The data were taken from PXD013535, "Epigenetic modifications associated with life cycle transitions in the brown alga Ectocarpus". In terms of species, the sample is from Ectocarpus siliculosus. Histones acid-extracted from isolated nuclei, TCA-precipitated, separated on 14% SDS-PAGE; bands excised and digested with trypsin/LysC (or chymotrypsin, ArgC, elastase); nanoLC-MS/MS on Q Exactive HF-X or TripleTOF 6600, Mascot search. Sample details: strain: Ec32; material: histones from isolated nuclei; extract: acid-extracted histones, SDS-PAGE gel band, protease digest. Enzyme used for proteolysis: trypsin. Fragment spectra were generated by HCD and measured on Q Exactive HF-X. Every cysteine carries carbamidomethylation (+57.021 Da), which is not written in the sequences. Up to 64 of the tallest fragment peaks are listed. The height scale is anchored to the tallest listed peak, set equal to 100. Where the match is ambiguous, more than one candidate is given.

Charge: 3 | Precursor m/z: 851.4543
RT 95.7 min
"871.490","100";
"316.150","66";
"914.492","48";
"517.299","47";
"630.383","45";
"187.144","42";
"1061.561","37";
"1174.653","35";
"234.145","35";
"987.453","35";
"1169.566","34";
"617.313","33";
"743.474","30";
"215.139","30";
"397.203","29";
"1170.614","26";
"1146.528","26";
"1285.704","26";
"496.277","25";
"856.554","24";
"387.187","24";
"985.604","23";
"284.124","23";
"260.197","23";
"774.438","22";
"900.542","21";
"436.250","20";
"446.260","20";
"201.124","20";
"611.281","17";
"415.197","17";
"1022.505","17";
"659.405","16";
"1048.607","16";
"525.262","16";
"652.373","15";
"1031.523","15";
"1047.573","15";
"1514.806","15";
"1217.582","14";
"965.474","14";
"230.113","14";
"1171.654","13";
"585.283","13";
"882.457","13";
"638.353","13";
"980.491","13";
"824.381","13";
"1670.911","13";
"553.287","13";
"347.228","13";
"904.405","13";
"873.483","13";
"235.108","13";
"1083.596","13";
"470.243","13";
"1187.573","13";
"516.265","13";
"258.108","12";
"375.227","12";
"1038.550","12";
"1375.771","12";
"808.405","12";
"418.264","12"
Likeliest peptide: SDIAPGELVGVTQDGQELLIAADLK, confident
PTMs: none | Elemental formula: C111H186N28O40 | Theoretical neutral mass: 2551.3381 Da | Precursor error: +1.2 ppm | Intensity explained: 32% | Cleavages seen: 13 of 24 | Protein: Ferredoxin component (Esi_0059_0038, D8LQ48) | Measured neutral mass: 2551.341 Da | Order taken from the database: S1-I3, P5-V9, G10-V11, T12-Q13, D14-Q16, L24-K25
Explained peaks:
mz,ion
316.150,b3
517.299,y5
630.383,y6
743.474,y7
1285.704,y12
496.277,internal PGELV
856.554,y8
387.187,b4
985.604,y9
284.124,internal PGE
260.197,y2
446.260,y4
1514.806,y14
882.457,b9
1670.911,y16
1083.596,y21^2
258.108,internal AAD
375.227,y3
1038.550,b11